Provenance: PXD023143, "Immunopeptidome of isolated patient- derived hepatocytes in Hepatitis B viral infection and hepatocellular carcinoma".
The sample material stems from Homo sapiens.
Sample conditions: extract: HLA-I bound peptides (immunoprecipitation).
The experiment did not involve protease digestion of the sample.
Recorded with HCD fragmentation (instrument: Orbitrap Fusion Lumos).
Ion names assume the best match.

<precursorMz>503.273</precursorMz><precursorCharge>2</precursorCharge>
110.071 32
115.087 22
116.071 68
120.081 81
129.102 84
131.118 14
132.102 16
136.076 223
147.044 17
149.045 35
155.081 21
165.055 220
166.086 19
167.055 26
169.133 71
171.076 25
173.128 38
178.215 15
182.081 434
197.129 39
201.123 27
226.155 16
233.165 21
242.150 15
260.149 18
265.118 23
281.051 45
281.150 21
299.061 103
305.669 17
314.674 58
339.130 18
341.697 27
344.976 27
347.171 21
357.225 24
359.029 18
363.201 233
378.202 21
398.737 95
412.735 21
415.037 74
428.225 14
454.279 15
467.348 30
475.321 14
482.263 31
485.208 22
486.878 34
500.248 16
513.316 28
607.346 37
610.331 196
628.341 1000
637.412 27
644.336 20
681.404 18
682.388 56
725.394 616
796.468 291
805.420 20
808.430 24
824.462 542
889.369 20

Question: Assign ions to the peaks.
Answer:
immonium Y 136.076
internal-PV-CO 169.133
a2 173.128
y1 182.081
internal-PV 197.129
b2 201.123
y2 281.150
b6-H2O++ 305.669
b6++ 314.674
b3 357.225
b7++ 363.201
y3 378.202
b8++ 412.735
internal-RVGD 428.225
b5 513.316
b6-H2O 610.331
b6 628.341
b7 725.394
a8 796.468
y7 805.420
b8 824.462

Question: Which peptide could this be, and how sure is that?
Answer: SLRVGDPVY (prob. 99%)

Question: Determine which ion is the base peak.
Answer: For m/z 628.341, the assignment is b6: the first 6 residues (SLRVGD), charge 1+.

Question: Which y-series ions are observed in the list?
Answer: y1, y2, y3 and y7.

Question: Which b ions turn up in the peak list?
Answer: b2, b3, b5, b6, b7 and b8.

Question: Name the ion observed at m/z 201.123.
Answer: The peak at m/z 201.123 is the ion b2, which here means the first 2 residues (SL), charge 1+.